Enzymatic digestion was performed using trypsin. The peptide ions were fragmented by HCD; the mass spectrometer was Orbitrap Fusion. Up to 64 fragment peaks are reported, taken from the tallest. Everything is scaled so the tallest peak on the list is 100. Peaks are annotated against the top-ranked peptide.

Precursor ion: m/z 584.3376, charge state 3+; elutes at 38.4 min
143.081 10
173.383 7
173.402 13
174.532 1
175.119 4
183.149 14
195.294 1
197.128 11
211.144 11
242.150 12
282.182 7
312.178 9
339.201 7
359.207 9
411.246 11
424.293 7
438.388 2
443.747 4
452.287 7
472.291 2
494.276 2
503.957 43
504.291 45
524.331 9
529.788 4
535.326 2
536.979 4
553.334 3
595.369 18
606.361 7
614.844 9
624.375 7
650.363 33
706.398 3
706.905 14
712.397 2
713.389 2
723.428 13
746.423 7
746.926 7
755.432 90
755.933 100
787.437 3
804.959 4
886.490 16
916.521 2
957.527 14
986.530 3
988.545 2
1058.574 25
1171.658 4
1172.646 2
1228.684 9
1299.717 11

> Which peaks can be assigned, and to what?
| m/z | ion |
|---|---|
| 755.93 | y14^2+ isotope |
| 755.43 | y14^2+ |
| 504.29 | y14^3+ isotope |
| 503.96 | y14^3+ |
| 650.36 | y12^2+ |
| 1058.57 | y9 |
| 595.37 | y5 |
| 886.49 | y7 |
| 706.91 | y13^2+ |
| 183.15 | int. PL-CO |
| 957.53 | y8 |
| 723.43 | y6 |
| 242.15 | b3 |
| 1299.72 | y12 |
| 211.14 | int. PL |
| 411.25 | y3 |
| 197.13 | int. VP |
| 143.08 | b2 |
| 312.18 | y2 |
| 524.33 | y4 |
| 614.84 | y11^2+ |
| 1228.68 | y11 |
| 746.93 | y14-H2O^2+ isotope |
| 282.18 | int. PLA |
| 424.29 | a5 |
| 452.29 | b5 |
| 746.42 | y14-H2O^2+ |
| 339.20 | b4 |
| 804.96 | y15^2+ |
| 1171.66 | y10 |
| 529.79 | y9^2+ |
| 175.12 | y1 |
| 443.75 | y7^2+ |
| 536.98 | y15^3+ |
| 553.33 | int. PLAGLT |
| 706.40 | y6-NH3 |

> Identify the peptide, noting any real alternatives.
1. AAVPLAGLTAYQALVHR | 0.99